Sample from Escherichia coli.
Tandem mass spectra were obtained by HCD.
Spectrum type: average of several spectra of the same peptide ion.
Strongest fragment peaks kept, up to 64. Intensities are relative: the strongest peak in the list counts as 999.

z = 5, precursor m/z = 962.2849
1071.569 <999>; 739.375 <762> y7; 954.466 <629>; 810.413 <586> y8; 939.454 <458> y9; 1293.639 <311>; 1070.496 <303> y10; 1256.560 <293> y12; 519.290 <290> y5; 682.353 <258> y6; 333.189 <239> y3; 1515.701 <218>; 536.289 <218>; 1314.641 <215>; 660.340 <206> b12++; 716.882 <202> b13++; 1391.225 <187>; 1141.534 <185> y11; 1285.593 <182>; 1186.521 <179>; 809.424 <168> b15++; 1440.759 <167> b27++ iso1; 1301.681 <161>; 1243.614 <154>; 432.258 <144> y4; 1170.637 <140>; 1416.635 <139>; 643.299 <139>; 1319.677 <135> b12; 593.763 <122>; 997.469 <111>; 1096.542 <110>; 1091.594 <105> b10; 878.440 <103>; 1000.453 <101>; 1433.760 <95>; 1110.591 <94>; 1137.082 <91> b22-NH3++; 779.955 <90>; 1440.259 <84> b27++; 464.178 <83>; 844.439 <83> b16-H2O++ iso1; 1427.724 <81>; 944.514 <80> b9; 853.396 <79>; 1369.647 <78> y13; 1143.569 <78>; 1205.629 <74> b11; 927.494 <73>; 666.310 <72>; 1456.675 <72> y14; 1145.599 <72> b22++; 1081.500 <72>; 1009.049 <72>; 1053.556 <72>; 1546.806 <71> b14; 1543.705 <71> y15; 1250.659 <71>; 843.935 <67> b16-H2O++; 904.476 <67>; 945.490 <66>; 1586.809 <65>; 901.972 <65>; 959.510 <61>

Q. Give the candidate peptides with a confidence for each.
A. SVVQTVRSSFNNINASISSINAYKQAVVSAQSSLDAMEAGYSVGTR (99%)

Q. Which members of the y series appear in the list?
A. y3, y4, y5, y6, y7, y8, y9, y10, y11, y12, y13, y14 and y15.

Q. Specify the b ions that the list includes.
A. b9, b10, b11, b12, b13, b14, b15, b22 and b27.

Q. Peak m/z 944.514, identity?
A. The ion at m/z 944.514 is b9, corresponding to the first 9 residues (SVVQTVRSS), charge 1+.

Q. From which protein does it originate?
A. Outer membrane protein TolC (tolC, P02930), residues 344 to 389.